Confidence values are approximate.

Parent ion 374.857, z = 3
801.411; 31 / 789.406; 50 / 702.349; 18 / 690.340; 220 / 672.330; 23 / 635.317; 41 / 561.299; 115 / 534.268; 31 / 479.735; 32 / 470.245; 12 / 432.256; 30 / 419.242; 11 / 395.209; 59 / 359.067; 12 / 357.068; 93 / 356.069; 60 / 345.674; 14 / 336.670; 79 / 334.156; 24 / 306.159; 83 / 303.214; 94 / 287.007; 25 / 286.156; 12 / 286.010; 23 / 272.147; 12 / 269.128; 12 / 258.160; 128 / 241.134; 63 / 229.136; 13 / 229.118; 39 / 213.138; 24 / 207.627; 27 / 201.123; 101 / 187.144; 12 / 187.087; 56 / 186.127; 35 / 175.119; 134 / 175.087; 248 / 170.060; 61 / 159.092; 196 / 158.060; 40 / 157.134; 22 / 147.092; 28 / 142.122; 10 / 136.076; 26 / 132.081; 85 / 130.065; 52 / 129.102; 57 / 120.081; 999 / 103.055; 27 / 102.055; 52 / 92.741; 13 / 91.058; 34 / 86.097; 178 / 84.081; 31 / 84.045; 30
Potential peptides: {"FWVEEEKR": "98%"}
Chemical formula: C52H75N13O15
Cleavages seen: 6 of 7
Measured neutral mass: 1121.549 Da
Residues the ladder does not order: F1-W2
Explained peaks:
| m/z | ion |
|---|---|
| 120.081 | F immonium |
| 690.340 | y5 |
| 159.092 | W immonium |
| 175.119 | y1 |
| 258.160 | WV-CO internal |
| 561.299 | y4 |
| 201.123 | VE-CO internal |
| 303.214 | y2 |
| 306.159 | a2 |
| 336.670 | y5-H2O++ |
| 395.209 | y6++ |
| 102.055 | E immonium |
| 789.406 | y6 |
| 229.118 | VE internal |
| 479.735 | y7-NH3++ |
| 84.081 | K-NH3 immonium |
| 432.256 | y3 |
| 84.045 | E-H2O immonium |
| 207.627 | y3-H2O++ |
| 334.156 | b2 |
| 672.330 | y5-H2O |
| 345.674 | y5++ |
| 286.156 | WV internal |
| 272.147 | y4-H2O++ |

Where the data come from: Enzyme used for proteolysis: trypsin. Data were collected on Q Exactive.